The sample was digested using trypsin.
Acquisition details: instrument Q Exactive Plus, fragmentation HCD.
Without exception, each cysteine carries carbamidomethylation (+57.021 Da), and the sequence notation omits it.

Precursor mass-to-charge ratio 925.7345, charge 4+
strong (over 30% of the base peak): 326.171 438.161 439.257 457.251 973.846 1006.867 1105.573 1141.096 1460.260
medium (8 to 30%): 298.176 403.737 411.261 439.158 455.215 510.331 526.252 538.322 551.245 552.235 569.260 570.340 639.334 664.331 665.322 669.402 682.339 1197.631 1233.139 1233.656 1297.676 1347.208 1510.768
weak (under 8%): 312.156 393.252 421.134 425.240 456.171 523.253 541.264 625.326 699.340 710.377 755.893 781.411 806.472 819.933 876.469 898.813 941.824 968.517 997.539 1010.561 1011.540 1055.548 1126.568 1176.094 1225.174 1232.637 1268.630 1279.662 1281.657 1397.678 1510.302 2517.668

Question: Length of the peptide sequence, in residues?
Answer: Residues: 33.

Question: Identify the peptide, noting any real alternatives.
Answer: ENPDLIVPEVEAIATDELLKLEEEGFHVIPNAR, near certain

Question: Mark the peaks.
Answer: int(PDL) (326.17), y7++ (403.74), int(VPEV) (425.24), b4-H2O (438.16), int(PDLI) (439.26), int(PEVE) (455.22), b4 (456.17), y4 (457.25), int(PEVEA) (526.25), int(PDLIV) (538.32), a5 (541.26), b5-H2O (551.25), b5-NH3 (552.24), b5 (569.26), y5 (570.34), int(PEVEAI) (639.33), b6-H2O (664.33), b6-NH3 (665.32), y6 (669.40), b6 (682.34), y12++ (699.34), y13++ (755.89), b7 (781.41), y7 (806.47), y14++ (819.93), y15++ (876.47), y26+++ (973.85), y17++ (997.54), y27+++ (1006.87), y9 (1010.56), y19++ (1105.57), y20++ (1141.10), y21++ (1197.63), y22++ (1233.14), y11 (1268.63), y23++ (1297.68), y24++ (1347.21), y12 (1397.68), y26++ (1460.26), y13 (1510.77)

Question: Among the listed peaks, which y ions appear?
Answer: y4, y5, y6, y7, y9, y11, y12, y13, y14, y15, y17, y19, y20, y21, y22, y23, y24, y26 and y27.

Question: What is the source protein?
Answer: Formate-dependent phosphoribosylglycinamide formyltransferase (purT, P39771, Bacillus subtilis), residues 66 to 98.